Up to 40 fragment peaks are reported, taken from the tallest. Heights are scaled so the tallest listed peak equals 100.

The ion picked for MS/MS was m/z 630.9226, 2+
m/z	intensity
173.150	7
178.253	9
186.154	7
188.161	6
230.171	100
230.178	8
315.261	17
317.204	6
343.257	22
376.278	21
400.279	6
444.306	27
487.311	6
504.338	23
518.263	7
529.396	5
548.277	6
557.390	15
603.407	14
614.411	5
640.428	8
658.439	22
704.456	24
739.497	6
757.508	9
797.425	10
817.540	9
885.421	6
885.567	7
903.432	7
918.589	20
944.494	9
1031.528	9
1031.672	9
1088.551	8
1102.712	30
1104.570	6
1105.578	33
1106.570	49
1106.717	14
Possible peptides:
1) [+229.1629]-LTITVQK[+229.1629]	very high
Modified residues: a TMT 6/10/11-plex tag on the N-terminus and a TMT 6/10/11-plex tag on K7 | Molecular formula: C52[13C]8H107N11[15N]2O15 | Explained intensity: 58% | Cleavages seen: 6 of 6 | Precursor neutral mass: 1259.831 Da | Order not fixed by the main ion series: none
Ions assigned:
- tag ion, 230.17
- b_2, 444.31
- y_4, 704.46
- y_2, 504.34
- b_1, 343.26
- b_4, 658.44
- y_1, 376.28
- y_6, 918.59
- a_1, 315.26
- b_3, 557.39
- y_3, 603.41
- b_5, 757.51
- y_5, 817.54
- b_4-H2O, 640.43
- b_6, 885.57
- b_5-H2O, 739.50
- y_2-NH3, 487.31
- a_3, 529.40

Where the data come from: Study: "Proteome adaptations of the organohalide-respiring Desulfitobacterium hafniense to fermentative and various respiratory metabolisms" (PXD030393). Sample organism: Desulfitobacterium hafniense DCB-2. Sample details: strain: DCB-2; material: cells; extract: OFF-Gel peptide fraction; fraction: 12. The proteins were cleaved with trypsin. The instrument in this experiment was Orbitrap Fusion Lumos; ions were fragmented by HCD.